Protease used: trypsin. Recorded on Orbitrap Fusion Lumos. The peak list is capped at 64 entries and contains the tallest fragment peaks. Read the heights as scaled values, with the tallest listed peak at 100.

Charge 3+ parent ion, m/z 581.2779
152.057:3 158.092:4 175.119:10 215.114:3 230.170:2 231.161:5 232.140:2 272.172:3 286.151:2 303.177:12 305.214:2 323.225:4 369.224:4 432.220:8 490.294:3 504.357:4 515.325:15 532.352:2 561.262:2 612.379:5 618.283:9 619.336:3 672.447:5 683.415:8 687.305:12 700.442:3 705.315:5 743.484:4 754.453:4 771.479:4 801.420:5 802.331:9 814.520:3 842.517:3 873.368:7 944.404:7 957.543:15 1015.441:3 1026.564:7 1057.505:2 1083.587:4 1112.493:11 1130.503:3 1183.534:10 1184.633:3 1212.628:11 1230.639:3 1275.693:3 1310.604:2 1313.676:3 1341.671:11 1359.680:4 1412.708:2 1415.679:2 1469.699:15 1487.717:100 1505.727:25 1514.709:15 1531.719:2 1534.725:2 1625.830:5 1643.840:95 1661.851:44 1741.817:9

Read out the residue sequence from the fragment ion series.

Precursor neutral mass is 1740.812 Da (m/z 581.2779, charge state 3+).

y ions in order from the C-terminus, measured from water plus a proton (19.018):
y1 175.119: +156.101 = R
y2 232.140: +57.021 = G
y3 303.177: +71.037 = A
y4 432.220: +129.043 = E
y5 561.262: +129.042 = E
y6 618.283: +57.021 = G
Gap between the last y ion and the whole peptide (MH+): 1123.54 = a gap, left open

b-ion ladder, read starting at the N-terminus, from a single proton (1.007):
b2 532.352: +531.345 = a mass that would fit A + R, or L/I + N, or Q + V, after taking off the terminal +304.21
b4 700.442: +168.090 = a mass that would fit A + P
b5 771.479: +71.037 = A
b6 842.517: +71.038 = A
b7 957.543: +115.026 = D
b? 1310.604: +353.061 = a gap, left open

The complement of y 618.283 lies 167.00 from b 957.543: S(+79.97)

These singly charged ions give only part of the sequence: {531.345}{168.090}AADS(ph)GEEAGR.

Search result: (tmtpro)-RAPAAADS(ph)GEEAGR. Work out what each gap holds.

The gap of 531.345 is (tmtpro)-RA, calculated 531.345.
The gap of 168.090 is PA, calculated 168.090.
Peptide mass: 1740.812 Da (calculated).

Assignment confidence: 99%
Matched peaks: 957.543: b7; 515.325: b2-NH3; 687.305: y7-H3PO4; 303.177: y3; 1341.671: b11-H3PO4; 1112.493: y12-H3PO4; 1212.628: b10-H3PO4; 1183.534: y13-H3PO4; 175.119: y1; 618.283: y6; 1741.817: precursor; 802.331: y8-H3PO4; 683.415: b4-NH3; 432.220: y4; 944.404: y10-H3PO4; 873.368: y9-H3PO4; 1026.564: b8-H3PO4; 612.379: b3-NH3; 231.161: b1++; 672.447: a4; 754.453: b5-NH3; 743.484: a5; 1083.587: b9-H3PO4; 771.479: b5; 158.092: y1-NH3; 504.357: a2; 814.520: a6; 1015.441: y11-H3PO4; 700.442: b4; 842.517: b6; 215.114: y2-NH3; 232.140: y2; 1310.604: b10; 286.151: y3-NH3; 1412.708: b12-H3PO4; 561.262: y5; 532.352: b2; 305.214: tag ion